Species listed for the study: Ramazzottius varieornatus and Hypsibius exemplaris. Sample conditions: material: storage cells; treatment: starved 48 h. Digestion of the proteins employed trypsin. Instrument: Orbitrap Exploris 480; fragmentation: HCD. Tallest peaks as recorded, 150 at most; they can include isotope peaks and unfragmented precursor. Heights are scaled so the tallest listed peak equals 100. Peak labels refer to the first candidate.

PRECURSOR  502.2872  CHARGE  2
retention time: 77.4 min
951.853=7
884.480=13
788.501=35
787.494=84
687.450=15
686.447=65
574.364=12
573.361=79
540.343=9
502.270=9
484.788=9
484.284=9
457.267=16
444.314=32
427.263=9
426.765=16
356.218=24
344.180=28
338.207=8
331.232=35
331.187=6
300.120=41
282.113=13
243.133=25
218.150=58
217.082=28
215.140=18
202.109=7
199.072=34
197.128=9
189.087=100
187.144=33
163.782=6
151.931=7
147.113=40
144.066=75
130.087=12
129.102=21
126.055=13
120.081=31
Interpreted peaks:
* 147.113 = y1
* 218.150 = y2
* 331.232 = y3
* 444.314 = y4
* 573.361 = y5
* 686.447 = y6
* 787.494 = y7
* 217.082 = b2
* 129.102 = y1-H2O
* 130.087 = y1-NH3
* 199.072 = b2-H2O
* 300.120 = b3-H2O
* 189.087 = a2
* 187.144 = internal-TL-CO
* 197.128 = internal-TL-H2O
* 215.140 = internal-TL
* 243.133 = internal-LE
* 338.207 = internal-LEI-H2O
* 344.180 = internal-TLE
* 356.218 = internal-LEI
* 457.267 = internal-TLEI
* 574.364 = y5 M+1
* 687.450 = y6 M+1
* 788.501 = y7 M+1
Best hit: DTTLEILAK (0.99)
Modified residues: none | Calculated monoisotopic mass: 1002.5597 Da | Cleavages seen: 7 of 8 | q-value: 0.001 | From protein: 3-ketoacyl-CoA thiolase, mitochondrial (BV898_06571, A0A1W0WVW0) | Organism: Hypsibius exemplaris | Measured neutral mass: 1002.560 Da